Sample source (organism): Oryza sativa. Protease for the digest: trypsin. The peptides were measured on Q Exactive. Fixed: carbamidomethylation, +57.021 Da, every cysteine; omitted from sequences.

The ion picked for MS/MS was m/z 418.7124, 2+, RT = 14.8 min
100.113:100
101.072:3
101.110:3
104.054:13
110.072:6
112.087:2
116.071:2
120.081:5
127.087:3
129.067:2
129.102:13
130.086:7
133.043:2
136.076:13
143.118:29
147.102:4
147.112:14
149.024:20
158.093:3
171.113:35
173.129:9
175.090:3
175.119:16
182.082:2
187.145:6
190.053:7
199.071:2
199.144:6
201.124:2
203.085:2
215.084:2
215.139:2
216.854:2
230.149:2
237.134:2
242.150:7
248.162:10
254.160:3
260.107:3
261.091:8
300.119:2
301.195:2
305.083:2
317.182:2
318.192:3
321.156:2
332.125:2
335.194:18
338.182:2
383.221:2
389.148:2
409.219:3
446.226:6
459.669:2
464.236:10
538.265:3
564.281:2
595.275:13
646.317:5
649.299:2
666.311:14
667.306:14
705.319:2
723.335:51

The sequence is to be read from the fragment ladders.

The precursor is at m/z 418.7124, its charge is 2+, and its neutral mass is 835.410 Da.

The y ions, taken from the C-terminus, build up from water plus a proton (19.018):
y1 147.112: +128.094 = K
y2 248.162: +101.050 = T
y3 335.194: +87.032 = S
y4 464.236: +129.042 = E
y5 595.275: +131.039 = M
y6 666.311: +71.036 = A
y7 723.335: +57.024 = G
From the last y ion up to MH+: 113.08 = L/I

In the b series, reading runs from the N-terminus and begins at a proton (1.007):
b2 171.113: +170.106 = a gap that fits A + V, or G + L/I (order open)
b3 242.150: +71.037 = A

Sequence matched: LGAMESTK (theoretical mass 835.411 Da). The mass differences alone cannot distinguish L from I.

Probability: 99%
Peak assignments:
101.072,int(GA-28)
104.054,immonium M
129.067,int(GA)
129.102,y1-18
130.086,y1-17
143.118,a2
147.112,y1
171.113,b2
175.090,int(AM-28)
203.085,int(AM)
230.149,y2-18
242.150,b3
248.162,y2
260.107,int(GAM)
261.091,int(ME)
317.182,y3-18
332.125,int(AME)
335.194,y3
389.148,int(GAME)
446.226,y4-18
464.236,y4
595.275,y5
666.311,y6
705.319,y7-18
723.335,y7